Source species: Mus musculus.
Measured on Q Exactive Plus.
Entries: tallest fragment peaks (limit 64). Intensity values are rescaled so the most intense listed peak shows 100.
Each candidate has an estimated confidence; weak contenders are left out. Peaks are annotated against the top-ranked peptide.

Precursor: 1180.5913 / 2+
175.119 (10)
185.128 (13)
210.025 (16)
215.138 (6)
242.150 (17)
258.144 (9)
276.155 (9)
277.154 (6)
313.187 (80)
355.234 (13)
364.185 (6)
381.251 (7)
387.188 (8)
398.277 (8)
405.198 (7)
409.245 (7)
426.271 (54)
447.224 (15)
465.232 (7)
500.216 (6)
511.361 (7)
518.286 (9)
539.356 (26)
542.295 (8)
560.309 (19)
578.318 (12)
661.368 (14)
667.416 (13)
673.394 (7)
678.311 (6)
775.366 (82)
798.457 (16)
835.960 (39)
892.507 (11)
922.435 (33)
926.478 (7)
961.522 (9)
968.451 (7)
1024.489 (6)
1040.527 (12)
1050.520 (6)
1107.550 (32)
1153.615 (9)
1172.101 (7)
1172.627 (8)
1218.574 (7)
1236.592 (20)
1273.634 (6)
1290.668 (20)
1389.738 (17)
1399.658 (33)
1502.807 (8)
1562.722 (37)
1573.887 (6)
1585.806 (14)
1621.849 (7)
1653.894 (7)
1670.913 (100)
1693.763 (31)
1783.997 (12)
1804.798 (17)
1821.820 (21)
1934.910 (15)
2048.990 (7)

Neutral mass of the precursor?
2359.168 Da = 2 × (m/z − 1.00728).

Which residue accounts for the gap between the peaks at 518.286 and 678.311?
Observed 160.025, residue mass 160.031, matched to cysteine (C) with carbamidomethylation.

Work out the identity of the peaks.
276.155 -> y2, 405.198 -> y3, 518.286 -> y4, 678.311 -> y5, 775.366 -> y6, 922.435 -> y7, 1050.520 -> y8, 1107.550 -> y9, 1236.592 -> y10, 1399.658 -> y11, 1562.722 -> y12, 1693.763 -> y13, 1821.820 -> y14, 1934.910 -> y15, 1024.489 -> y16^2, 185.128 -> b2, 313.187 -> b3, 426.271 -> b4, 539.356 -> b5, 667.416 -> b6, 798.457 -> b7, 961.522 -> b8, 1585.806 -> b13, 258.144 -> y2-H2O, 387.188 -> y3-H2O, 1218.574 -> y10-H2O, 1804.798 -> y14-NH3, 409.245 -> b4-NH3, 398.277 -> a4, 511.361 -> a5, 242.150 -> internal LQ, 355.234 -> internal LQL, 500.216 -> internal PC[Carbamidomethyl]LE

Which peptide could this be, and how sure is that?
ALQLLQMYYEGKFPC[Carbamidomethyl]LEEK, probability 99%

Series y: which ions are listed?
y2, y3, y4, y5, y6, y7, y8, y9, y10, y11, y12, y13, y14, y15 and y16.

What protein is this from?
RNA cytidine acetyltransferase (Nat10, Q8K224), residues 644 to 662.

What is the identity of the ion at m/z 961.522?
The signal at m/z 961.522 corresponds to b8, namely the first 8 residues (ALQLLQMY), charge 1+.

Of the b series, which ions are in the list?
b2, b3, b4, b5, b6, b7, b8 and b13.